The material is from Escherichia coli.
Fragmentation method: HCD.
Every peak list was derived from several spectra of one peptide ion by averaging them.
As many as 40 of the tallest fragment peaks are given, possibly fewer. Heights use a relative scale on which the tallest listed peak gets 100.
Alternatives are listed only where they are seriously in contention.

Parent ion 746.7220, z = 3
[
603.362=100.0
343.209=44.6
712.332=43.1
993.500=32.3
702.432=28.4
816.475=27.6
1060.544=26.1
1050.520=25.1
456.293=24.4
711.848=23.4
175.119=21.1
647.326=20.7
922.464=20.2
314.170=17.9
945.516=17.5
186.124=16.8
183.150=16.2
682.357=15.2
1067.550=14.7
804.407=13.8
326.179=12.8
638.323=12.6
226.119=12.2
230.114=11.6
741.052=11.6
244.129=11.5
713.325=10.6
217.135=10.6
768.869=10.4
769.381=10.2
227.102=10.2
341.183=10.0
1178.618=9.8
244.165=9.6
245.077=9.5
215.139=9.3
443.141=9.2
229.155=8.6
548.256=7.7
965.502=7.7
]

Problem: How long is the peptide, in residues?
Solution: The peptide has 20 residues.

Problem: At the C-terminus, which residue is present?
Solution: Arginine [R].

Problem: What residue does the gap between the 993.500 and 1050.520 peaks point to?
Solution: Observed difference: 57.020. Matching residue: glycine (G). Residue mass: 57.021.

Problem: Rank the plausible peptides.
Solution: Q(pyro)SDELRPLAGKDENVFIPAR (confidence 99%)

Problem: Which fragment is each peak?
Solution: y1 175.119; internal GK 186.124; internal KD 244.129; internal DE 245.077; y3 343.209; b4 443.141; y4 456.293; y5 603.362; b12-H2O++ 638.323; b12++ 647.326; y6 702.432; b13++ 711.848; b6 712.332; b6 M+1 713.325; prec-NH3+++ 741.052; b14++ 768.869; b14++ M+1 769.381; y7 816.475; b8 922.464; y8 945.516; a9 965.502; b9 993.500; b10 1050.520; y9 1060.544; b11 1178.618

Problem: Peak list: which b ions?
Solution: b4, b6, b8, b9, b10, b11, b12, b13 and b14.